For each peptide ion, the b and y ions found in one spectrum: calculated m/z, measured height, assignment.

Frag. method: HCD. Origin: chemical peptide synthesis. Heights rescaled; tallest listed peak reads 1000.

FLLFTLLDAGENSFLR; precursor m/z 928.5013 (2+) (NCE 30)
1008.474: 1000 (y9); 1121.559: 895 (y10); 261.160: 860 (b2); 893.448: 764 (y8)
1335.690: 553 (y12); 1234.643: 515 (y11); 822.410: 500 (y7); 374.244: 403 (b3)
1482.759: 323 (y13); 636.346: 189 (y5); 175.119: 129 (y1); 622.360: 70 (b5)
522.303: 64 (y4); 735.444: 58 (b6)

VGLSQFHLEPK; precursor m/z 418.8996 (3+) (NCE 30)
244.166: 1000 (y2); 493.259: 651 (y8^2); 578.311: 575 (y10^2); 770.420: 353 (y6)
985.510: 333 (y8); 623.351: 235 (y5); 157.097: 167 (b2); 549.801: 161 (y9^2)
147.113: 137 (y1); 898.478: 132 (y7); 486.292: 120 (y4); 373.208: 101 (y3)
385.713: 52 (y6^2); 449.743: 41 (y7^2); 312.179: 38 (y5^2)

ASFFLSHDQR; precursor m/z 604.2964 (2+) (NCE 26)
303.178: 1000 (y2); 642.295: 938 (y5); 755.379: 617 (y6); 525.262: 536 (y8^2)
905.415: 494 (b8); 902.448: 375 (y7); 451.728: 348 (y7^2); 568.778: 282 (y9^2)
555.263: 272 (y4); 453.211: 224 (b8^2); 453.213: 224 (b4); 306.145: 222 (b3)
418.204: 118 (y3); 378.193: 112 (y6^2); 1049.516: 82 (y8); 175.119: 63 (y1)
159.076: 60 (b2); 566.297: 56 (b5); 321.651: 39 (y5^2); 1033.474: 27 (b9)
790.388: 25 (b7); 653.329: 23 (b6); 1136.548: 13 (y9)

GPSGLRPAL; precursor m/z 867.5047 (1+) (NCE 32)
568.320: 1000 (b6); 300.192: 268 (y3); 736.410: 164 (b8); 412.219: 135 (b5)
626.398: 113 (y6)

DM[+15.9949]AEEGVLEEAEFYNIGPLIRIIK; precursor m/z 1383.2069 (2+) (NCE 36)
909.624: 1000 (y8); 748.282: 492 (b7); 263.070: 491 (b2); 463.149: 408 (b4)
334.107: 407 (b3); 649.213: 359 (b6); 852.603: 306 (y7); 529.382: 292 (y4)
1136.751: 270 (y10); 592.192: 223 (b5); 861.366: 196 (b8); 1022.708: 171 (y9)
1299.815: 157 (y11); 1446.883: 104 (y12); 990.408: 91 (b9); 1087.615: 73 (y19^2)
642.466: 72 (y5); 373.281: 55 (y3); 260.197: 40 (y2); 1009.570: 38 (y17^2)
147.113: 31 (y1); 1152.136: 31 (y20^2); 1119.451: 26 (b10); 1190.488: 23 (b11)
888.506: 23 (y15^2); 1319.531: 22 (b12); 1575.926: 20 (y13); 1646.963: 19 (y14)

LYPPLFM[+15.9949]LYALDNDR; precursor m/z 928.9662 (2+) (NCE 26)
790.893: 1000 (y13^2); 277.155: 22 (b2); 1483.725: 13 (y12); 872.424: 12 (y14^2)
1580.778: 9 (y13); 404.189: 9 (y3); 742.366: 8 (y12^2); 1273.588: 7 (y10)
866.400: 6 (y7); 1126.520: 6 (y9); 703.337: 6 (y6); 519.216: 5 (y4)
979.484: 5 (y8); 175.119: 5 (y1); 731.413: 4 (b6); 632.300: 3 (y5)
878.448: 3 (b7); 374.207: 3 (b3); 584.344: 2 (b5); 991.532: 2 (b8)
1154.595: 2 (b9); 471.260: 2 (b4); 1225.633: 2 (b10); 1386.672: 1 (y11)
1338.717: 1 (b11)

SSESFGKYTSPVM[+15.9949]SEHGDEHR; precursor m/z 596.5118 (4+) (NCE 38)
613.269: 1000 (y5); 655.283: 909 (y11^2); 312.178: 821 (y2); 175.119: 816 (y1)
750.328: 811 (y6); 557.223: 592 (y9^2); 175.071: 536 (b2); 966.402: 512 (y8)
441.220: 509 (y3); 375.668: 383 (y6^2); 749.323: 362 (y13^2); 698.799: 340 (y12^2)
830.855: 324 (y14^2); 606.757: 279 (y10^2); 879.370: 266 (y7); 437.191: 247 (y11^3)
1113.438: 195 (y9); 556.247: 164 (y4); 483.705: 163 (y8^2); 304.114: 153 (b3)
1148.500: 119 (y20^2); 886.394: 106 (b8); 736.976: 99 (b20^3); 736.992: 99 (y19^3)

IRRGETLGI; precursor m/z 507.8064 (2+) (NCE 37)
451.264: 1000 (y8^2); 189.123: 155 (y2); 306.682: 90 (b5^2); 132.102: 82 (y1)
442.259: 58 (b8^2); 357.206: 55 (b6^2); 413.748: 37 (b7^2); 745.420: 25 (y7)
426.294: 14 (b3); 901.521: 12 (y8); 242.161: 11 (b4^2); 302.207: 9 (y3)